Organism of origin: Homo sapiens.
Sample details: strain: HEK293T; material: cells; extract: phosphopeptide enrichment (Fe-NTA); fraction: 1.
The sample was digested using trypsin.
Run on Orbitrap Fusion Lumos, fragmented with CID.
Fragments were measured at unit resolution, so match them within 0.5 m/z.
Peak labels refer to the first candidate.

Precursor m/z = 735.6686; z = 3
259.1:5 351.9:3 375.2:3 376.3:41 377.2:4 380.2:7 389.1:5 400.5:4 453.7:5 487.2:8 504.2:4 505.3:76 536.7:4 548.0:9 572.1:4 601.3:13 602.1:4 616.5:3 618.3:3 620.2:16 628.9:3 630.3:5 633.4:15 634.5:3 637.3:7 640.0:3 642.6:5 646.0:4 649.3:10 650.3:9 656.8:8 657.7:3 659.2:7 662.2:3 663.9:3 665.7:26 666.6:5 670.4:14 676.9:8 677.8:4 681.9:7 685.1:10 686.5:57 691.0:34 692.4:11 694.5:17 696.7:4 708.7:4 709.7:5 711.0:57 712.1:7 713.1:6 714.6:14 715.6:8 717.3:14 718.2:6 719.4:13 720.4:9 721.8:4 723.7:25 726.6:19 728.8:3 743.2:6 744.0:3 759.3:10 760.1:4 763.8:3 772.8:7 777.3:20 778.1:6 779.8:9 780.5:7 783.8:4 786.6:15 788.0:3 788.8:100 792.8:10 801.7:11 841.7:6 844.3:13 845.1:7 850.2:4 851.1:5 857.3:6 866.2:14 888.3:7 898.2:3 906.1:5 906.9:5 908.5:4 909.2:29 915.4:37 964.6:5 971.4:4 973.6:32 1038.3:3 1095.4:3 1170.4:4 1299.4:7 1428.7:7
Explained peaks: 376.3 y1, 505.3 y2, 633.4 y3, 777.3 y5, 723.7 y10(2+), 788.8 y11(2+), 630.3 b4, 759.3 b5, 1170.4 b8, 786.6 b12(2+), 915.4 b14(2+), 487.2 y2-H2O, 536.7 b8-H3PO4(2+), 601.3 b9-H3PO4(2+), 665.7 b10-H3PO4(2+), 694.5 b11-H3PO4(2+), 801.7 b13-H3PO4(2+), 866.2 b14-H3PO4(2+), 714.6 b10(2+) or y10-H2O(2+), 377.2 y1 M+1, 634.5 y3 M+1, 760.1 b5 M+1
ID: [TMT6plex]-AVTEEES[Phospho]DEEGSQEK[TMT6plex] 0.99
PTMs: a TMT 6/10/11-plex tag on the N-terminus, phosphorylation on S7 and a TMT 6/10/11-plex tag on K15
Monoisotopic mass: 2203.9775 Da
Intensity explained: 41%
Bond coverage: 7 of 14
Source protein: Pre-mRNA-splicing factor ISY1 homolog (ISY1, Q9ULR0)
Position in protein: 216-230
Organism: Homo sapiens
Measured neutral mass: 2203.984 Da
Order not fixed by the main ion series: A1-E4, E6-D8, G11-S12